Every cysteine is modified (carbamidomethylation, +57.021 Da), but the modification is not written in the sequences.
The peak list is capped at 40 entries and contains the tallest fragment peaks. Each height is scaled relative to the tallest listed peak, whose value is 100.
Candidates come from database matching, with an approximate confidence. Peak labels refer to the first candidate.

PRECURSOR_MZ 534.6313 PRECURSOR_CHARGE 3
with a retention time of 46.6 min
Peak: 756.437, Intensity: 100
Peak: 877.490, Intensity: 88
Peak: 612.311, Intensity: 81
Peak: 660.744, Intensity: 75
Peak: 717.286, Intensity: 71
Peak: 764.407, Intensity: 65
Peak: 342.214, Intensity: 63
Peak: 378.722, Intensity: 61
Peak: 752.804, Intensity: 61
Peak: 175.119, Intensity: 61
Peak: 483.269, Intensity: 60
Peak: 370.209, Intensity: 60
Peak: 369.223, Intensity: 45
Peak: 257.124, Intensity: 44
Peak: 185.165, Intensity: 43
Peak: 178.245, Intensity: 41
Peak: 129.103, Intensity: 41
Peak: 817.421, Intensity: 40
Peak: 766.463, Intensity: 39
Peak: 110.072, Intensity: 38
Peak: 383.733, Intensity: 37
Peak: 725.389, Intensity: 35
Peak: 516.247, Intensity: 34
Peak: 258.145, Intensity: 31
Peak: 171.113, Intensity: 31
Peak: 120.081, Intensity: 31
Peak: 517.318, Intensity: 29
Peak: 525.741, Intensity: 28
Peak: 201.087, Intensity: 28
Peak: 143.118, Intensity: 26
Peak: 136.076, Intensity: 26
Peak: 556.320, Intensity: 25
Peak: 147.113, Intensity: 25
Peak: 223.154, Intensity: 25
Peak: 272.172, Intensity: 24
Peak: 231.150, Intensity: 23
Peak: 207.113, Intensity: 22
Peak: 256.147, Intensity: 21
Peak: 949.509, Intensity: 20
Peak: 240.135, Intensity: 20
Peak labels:
mz,ion
877.490,b10
612.311,y5
764.407,b9
175.119,y1
483.269,y4
369.223,y3
110.072,Imm-H
725.389,y6
171.113,b2
143.118,a2
272.172,y2
Best match: GLAHITGGGLIENPPR
Certainty: 99%
Molecular formula: C70H116N22O21
Bonds covered: 8 of 15
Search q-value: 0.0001
Precursor neutral mass: 1600.872 Da

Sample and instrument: Origin (species): Moorella thermoacetica ATCC 39073. Sample details: strain: ATCC 39073. The digestion used trypsin. How were the spectra acquired? On Orbitrap Fusion Lumos, using HCD.